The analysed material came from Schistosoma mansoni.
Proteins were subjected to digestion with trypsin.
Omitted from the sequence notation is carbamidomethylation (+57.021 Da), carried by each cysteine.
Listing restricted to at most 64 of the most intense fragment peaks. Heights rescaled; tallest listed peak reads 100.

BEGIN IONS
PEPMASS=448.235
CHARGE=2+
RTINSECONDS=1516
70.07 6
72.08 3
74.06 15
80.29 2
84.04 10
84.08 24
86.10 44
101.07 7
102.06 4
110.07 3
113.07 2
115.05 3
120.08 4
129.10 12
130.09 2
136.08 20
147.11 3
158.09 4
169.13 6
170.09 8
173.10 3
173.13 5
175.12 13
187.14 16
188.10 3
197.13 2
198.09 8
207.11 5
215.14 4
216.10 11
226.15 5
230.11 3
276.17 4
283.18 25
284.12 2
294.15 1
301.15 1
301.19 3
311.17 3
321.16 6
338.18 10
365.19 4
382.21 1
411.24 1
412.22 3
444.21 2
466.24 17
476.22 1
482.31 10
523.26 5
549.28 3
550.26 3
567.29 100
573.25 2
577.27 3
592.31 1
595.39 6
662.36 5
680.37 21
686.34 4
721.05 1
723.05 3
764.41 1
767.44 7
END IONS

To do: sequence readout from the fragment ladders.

A precursor at m/z 448.235 with charge 2+ means a neutral mass of 894.455 Da.

y series from the C-terminal end, starting value H2O + H+ (19.018):
y1 175.12: +156.10 = R
y2 338.18: +163.06 = Y
y3 466.24: +128.06 = Q
y4 567.29: +101.05 = T
y5 680.37: +113.08 = L/I
End of the y ladder to MH+: 215.09 = possibly N + T, or Q + S (order not shown)

b ladder, starting at 1.007 for a proton, read from the N-terminus:
b ion 115.05: +114.04 = tentatively N, or G + G
b ion 216.10: +101.05 = T

Result: (114.04 Da)TLTQYR, incomplete where a mass is shown. Any L could be I.

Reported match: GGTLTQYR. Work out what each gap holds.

Gap 114.04 -> GG (114.043)
Whole peptide: calculated 894.456 Da, measured 894.455.

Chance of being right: 99%
Ions assigned:
- 175.12: y1
- 338.18: y2
- 466.24: y3
- 567.29: y4
- 680.37: y5
- 115.05: b2
- 216.10: b3
- 158.09: y1-NH3
- 321.16: y2-NH3
- 549.28: y4-H2O
- 550.26: y4-NH3
- 662.36: y5-H2O
- 382.21: y6-H2O^2+
- 198.09: b3-H2O
- 311.17: b4-H2O
- 412.22: b5-H2O
- 188.10: a3
- 187.14: internal TL-CO
- 197.13: internal TL-H2O
- 215.14: internal TL
- 230.11: internal TQ
- 74.06: imm(T)
- 84.04: imm(Q-NH3)
- 86.10: imm(L/I)
- 101.07: imm(Q)
- 136.08: imm(Y)
Probably co-isolated: KGDIPPIR, charge 2, m/z 448.27; its peaks: b3 301.15, y4 482.31, y5 595.39, y7 767.44